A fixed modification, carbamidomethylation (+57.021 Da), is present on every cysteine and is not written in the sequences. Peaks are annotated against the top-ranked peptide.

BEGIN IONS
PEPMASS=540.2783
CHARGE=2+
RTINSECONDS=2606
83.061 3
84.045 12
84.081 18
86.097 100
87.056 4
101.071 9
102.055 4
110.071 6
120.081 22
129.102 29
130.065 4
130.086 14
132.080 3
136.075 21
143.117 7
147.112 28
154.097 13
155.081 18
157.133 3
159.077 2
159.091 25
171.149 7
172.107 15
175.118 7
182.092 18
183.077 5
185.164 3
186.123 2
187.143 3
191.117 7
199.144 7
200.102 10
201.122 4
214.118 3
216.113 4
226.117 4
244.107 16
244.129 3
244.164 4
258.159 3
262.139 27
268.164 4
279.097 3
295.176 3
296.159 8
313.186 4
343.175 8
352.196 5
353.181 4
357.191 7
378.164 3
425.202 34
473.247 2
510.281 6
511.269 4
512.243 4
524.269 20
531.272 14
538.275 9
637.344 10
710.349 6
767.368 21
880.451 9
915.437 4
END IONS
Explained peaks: y1 147.112 | y2 262.139 | y3 425.202 | y4 524.269 | y5 710.349 | y6 767.368 | y7 880.451 | b2 200.102 | b3 313.186 | y1-H2O 129.102 | y1-NH3 130.086 | y2-H2O 244.129 | b2-H2O 182.092 | b2-NH3 183.077 | b3-H2O 295.176 | b3-NH3 296.159 | b4-H2O 352.196 | b4-NH3 353.181 | b5-H2O 538.275 | b6-H2O 637.344 | b8-H2O 915.437 | a1 101.071 | a2 172.107 | parent-H2O^2 531.272 | GW-CO internal 216.113 | GW internal 244.107 | YD internal 279.097 | GWV internal 343.175 | LGW internal 357.191 | VYD internal 378.164 | immonium Q-NH3 84.045 | immonium K-NH3 84.081 | immonium L/I 86.097 | immonium Y 136.075 | immonium W 159.091
Likeliest peptide: QALGWVYDK
Estimated confidence: near certain
Also possible: none
Calculated monoisotopic mass: 1078.5447 Da
Bond coverage: 7 of 8
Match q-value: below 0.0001
Protein's organism: Phaeodactylum tricornutum
Neutral mass: 1078.542 Da

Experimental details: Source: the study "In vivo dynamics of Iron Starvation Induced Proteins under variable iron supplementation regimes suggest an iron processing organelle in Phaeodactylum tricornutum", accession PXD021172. Material from Phaeodactylum tricornutum was analysed. Cleaved with trypsin. Acquired on Q Exactive Plus.